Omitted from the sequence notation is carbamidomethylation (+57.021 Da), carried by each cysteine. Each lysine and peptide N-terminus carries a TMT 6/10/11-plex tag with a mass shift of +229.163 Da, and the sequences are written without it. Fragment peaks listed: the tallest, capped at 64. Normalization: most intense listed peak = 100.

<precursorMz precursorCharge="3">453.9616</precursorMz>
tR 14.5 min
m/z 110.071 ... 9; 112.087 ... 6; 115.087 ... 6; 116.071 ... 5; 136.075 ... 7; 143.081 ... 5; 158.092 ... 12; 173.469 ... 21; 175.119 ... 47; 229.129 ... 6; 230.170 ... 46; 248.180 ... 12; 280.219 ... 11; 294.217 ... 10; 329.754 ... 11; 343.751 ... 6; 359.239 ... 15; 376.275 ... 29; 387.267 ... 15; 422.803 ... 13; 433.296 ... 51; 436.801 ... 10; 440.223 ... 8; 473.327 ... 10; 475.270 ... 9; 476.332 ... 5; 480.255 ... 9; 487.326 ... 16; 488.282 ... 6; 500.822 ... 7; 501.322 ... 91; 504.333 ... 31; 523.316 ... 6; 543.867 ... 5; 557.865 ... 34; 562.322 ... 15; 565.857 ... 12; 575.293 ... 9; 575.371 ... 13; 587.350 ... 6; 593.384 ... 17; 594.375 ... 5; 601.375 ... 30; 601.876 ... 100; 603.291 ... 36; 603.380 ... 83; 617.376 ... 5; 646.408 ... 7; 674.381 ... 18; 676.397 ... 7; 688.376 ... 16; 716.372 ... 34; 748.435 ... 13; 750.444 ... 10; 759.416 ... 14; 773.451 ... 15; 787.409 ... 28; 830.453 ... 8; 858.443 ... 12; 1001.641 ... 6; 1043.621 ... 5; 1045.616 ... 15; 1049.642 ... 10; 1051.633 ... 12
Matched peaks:
- y1 +R, 175.119
- y3 +LA, 359.239
- y4 +Q(+0.98), 488.282
- y5 +V, 587.350
- y6 +S, 674.381
- y7 +V, 773.451
- b1^2 +K, 294.217
- b2^2 +V, 343.751
- b3^2 +S, 387.267
- b4^2 +V, 436.801
- b5 +Q(+0.98), 1001.641
- b5^2, 501.322
- b6^2 +L, 557.865
- b7^2 +A, 593.384
- y1-17, 158.092
- y2-17, 229.129
- imm(R-17), 112.087
- tag ion, 230.170
Peptide: KVSVQ(+0.98)LAR
Estimated confidence: firm
Not ruled out: nothing close
PTMs: deamidation on Q5 | Monoisotopic mass: 1358.8651 Da | Organism: Chaetomium thermophilum | Precursor neutral mass: 1358.863 Da | Residues the ladder does not order: none

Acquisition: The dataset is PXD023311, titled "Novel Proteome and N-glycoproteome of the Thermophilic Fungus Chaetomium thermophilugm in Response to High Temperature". Sampled organism(s): Thermochaetoides thermophila. Recorded for this sample: strain: CGMCC 3.17990; material: mycelium; medium: CCM medium; time: 3 days growth; temperature: 30, 50 and 55 °C mixed in one TMT set; fraction: 1. Protein cleavage by trypsin. Precursors were fragmented using HCD; instrument: Q Exactive Plus.